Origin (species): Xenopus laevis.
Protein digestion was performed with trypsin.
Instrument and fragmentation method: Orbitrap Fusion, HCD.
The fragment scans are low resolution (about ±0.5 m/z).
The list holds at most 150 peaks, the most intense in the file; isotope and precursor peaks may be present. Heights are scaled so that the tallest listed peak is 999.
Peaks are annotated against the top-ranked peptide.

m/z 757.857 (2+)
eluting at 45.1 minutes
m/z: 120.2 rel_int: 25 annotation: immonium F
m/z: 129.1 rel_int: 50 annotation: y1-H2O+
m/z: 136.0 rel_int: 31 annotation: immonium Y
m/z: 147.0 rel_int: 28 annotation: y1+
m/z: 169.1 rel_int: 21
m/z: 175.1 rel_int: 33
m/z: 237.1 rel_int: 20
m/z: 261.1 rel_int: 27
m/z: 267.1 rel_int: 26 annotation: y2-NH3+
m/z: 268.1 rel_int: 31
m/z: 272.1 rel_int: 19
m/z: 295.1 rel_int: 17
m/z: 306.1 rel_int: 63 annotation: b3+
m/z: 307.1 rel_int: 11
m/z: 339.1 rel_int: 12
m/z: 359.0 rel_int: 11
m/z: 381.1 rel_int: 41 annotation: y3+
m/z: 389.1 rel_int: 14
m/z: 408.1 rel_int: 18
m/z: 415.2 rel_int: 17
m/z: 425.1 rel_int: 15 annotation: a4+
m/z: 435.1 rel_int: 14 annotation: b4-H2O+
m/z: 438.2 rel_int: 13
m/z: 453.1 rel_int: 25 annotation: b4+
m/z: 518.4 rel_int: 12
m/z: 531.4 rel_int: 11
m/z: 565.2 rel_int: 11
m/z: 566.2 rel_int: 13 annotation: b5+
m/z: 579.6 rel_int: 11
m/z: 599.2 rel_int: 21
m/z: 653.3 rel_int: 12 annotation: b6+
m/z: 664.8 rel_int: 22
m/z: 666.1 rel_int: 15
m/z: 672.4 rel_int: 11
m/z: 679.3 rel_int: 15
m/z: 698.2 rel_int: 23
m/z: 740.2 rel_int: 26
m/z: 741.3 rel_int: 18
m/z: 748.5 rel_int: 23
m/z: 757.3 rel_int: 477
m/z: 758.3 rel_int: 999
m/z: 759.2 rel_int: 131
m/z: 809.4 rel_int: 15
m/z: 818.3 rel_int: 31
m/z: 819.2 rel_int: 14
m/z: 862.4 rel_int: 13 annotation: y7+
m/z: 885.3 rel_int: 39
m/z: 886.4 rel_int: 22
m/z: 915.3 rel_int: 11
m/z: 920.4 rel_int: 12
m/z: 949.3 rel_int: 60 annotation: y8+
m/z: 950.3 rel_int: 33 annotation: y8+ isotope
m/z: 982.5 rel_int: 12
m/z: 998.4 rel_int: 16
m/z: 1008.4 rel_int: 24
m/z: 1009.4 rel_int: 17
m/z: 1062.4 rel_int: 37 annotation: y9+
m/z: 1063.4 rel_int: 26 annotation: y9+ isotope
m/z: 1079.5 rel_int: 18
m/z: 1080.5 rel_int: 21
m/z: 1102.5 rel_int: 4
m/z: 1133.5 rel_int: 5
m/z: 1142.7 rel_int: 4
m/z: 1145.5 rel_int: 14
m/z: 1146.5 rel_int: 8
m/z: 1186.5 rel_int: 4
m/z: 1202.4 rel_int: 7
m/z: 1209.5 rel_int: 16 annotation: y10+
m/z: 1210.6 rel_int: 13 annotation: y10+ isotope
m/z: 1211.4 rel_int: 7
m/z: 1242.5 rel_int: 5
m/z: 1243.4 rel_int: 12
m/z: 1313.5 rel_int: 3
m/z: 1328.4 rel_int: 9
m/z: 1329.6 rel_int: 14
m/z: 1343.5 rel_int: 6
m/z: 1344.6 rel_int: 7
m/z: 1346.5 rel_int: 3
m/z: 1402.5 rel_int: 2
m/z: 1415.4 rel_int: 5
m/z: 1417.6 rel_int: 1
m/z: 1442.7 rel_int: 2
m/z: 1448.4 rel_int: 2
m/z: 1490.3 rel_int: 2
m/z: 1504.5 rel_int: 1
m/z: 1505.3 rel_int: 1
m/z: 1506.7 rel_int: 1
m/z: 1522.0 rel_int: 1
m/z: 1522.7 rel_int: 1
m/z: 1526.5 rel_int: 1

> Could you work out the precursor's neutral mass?
Evaluating 2 × (m/z − 1.00728) gives 1513.699 Da.

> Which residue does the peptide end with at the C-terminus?
Lysine (K).

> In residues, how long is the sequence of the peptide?
A total of 13 residues.

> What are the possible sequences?
SAFFLSNGM[Oxidation]YPHK
Confidence: near certain, 98%

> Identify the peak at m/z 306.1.
Identity of m/z 306.1: b3+ - the first 3 residues (SAF), charge 1+.